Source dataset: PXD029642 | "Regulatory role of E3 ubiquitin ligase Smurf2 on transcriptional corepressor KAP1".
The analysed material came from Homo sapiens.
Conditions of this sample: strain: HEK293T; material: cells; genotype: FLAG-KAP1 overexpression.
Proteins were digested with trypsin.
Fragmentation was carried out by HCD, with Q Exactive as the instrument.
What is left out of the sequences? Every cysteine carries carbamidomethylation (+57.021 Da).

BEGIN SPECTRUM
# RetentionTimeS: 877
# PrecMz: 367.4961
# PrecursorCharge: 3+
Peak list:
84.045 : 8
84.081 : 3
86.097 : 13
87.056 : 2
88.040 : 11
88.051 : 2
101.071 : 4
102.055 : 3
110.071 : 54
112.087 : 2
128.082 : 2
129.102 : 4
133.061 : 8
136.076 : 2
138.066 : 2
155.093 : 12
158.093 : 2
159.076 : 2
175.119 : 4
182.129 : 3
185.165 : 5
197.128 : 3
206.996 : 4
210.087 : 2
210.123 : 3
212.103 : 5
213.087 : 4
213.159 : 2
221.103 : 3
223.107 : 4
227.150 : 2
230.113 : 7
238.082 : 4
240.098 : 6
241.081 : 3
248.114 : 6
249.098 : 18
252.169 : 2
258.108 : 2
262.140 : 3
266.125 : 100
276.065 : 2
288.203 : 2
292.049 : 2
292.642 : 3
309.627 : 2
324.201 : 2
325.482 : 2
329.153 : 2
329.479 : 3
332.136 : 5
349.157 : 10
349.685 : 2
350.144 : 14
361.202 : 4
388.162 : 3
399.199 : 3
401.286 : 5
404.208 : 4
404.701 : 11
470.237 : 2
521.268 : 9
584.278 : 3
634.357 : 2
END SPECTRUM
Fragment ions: 84.045 imm. Q-NH3 | 84.081 imm. K-NH3 | 86.097 imm. L/I | 87.056 imm. N | 88.040 a1 | 101.071 imm. Q | 110.071 imm. H | 262.140 y2 | 276.065 b2 | 292.642 y5^2 | 329.153 y8^3 | 399.199 y3 | 404.208 y7-H2O^2 | 404.701 y7-NH3^2 | 470.237 y4 | 584.278 y5
Call: DCQLNAHKD 0.50
Neutral mass: 1099.466 Da